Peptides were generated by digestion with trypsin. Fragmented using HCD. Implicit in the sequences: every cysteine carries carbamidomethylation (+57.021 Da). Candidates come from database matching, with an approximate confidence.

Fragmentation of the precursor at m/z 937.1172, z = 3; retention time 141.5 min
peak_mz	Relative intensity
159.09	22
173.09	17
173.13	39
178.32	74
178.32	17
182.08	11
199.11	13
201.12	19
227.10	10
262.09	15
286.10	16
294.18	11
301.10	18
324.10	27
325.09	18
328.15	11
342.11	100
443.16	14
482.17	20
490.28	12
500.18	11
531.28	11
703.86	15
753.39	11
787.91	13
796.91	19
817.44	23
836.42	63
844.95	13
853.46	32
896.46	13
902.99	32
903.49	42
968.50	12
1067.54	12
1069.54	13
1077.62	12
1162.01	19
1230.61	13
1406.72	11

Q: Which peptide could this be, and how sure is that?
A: {"TVDKSTGKPTLYN[Deamidated]VSLVMSDTAGTCY": "good"}

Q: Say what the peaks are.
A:
182.08 → y1
342.11 → y2
443.16 → y3
500.18 → y4
201.12 → b2
531.28 → b5
817.44 → b8
1406.72 → b13
703.86 → b13 2+
753.39 → b14 2+
796.91 → b15 2+
853.46 → b16 2+
902.99 → b17 2+
1069.54 → b20 2+
324.10 → y2-H2O
482.17 → y4-H2O
787.91 → b15-H2O 2+
173.13 → a2
173.09 → internal-TA
199.11 → internal-PT
262.09 → internal-TC
903.49 → b17 2+ M+1

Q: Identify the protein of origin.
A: Immunoglobulin mu heavy chain (P0DOX6), residues 551 to 576.

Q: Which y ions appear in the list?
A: y1, y2, y3 and y4.